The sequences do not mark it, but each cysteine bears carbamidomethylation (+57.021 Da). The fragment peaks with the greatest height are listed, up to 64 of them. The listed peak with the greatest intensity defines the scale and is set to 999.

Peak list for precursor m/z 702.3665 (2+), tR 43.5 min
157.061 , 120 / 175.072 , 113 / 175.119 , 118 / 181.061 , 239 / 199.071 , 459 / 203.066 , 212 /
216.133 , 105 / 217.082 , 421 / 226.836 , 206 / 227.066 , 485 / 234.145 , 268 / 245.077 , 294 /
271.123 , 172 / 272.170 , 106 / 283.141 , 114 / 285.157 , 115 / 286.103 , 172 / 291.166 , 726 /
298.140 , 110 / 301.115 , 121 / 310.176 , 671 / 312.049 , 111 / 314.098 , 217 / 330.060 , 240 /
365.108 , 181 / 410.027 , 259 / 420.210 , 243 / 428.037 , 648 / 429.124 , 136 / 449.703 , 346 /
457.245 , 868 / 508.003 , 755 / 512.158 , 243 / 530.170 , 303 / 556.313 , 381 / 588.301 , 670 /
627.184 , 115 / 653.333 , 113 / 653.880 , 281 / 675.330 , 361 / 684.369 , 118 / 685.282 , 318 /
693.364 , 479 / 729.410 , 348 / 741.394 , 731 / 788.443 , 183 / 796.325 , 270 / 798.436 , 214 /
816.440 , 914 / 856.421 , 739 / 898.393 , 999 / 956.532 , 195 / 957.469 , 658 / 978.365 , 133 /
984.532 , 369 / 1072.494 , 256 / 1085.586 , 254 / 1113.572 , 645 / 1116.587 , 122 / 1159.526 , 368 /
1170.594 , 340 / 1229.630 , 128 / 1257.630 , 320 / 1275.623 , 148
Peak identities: 234.145 y(2) | 291.166 y(3) | 420.210 y(4) | 588.301 y(6) | 675.330 y(7) | 1116.587 y(11) | 729.410 b(6) | 816.440 b(7) | 457.245 b(8)++ | 984.532 b(9) | 1113.572 b(10) | 1170.594 b(11) | 1257.630 b(12) | 216.133 y(2)-H2O | 271.123 b(2)-NH3 | 798.436 b(7)-H2O | 788.443 a(7) | 956.532 a(9) | 1229.630 a(12) | 693.364 parent-H2O++ | 298.140 internal-PAE
Matches:
1. MRLNTLSPAEGSK	very high, 99%
PTMs: none
Calculated monoisotopic mass: 1402.7238 Da
Precursor error: -3.8 ppm
Matched intensity: 37%
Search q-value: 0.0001
Protein match: Large ribosomal subunit protein uL15 (rplO, P66072)
Residues: 1-13
Likely also present: EDSDTDGQVFYK/2 at m/z 702.30, with 245.077 b(2) | 310.176 y(2) | 556.313 y(4) | 684.369 y(5) | 741.394 y(6) | 856.421 y(7) | 957.469 y(8) | 1072.494 y(9) | 1159.526 y(10)

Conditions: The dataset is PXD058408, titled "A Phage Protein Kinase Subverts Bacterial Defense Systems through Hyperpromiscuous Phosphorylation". The sample is from Escherichia coli. Recorded for this sample: material: cells. The sample was digested using trypsin. Note that fragmentation was by HCD.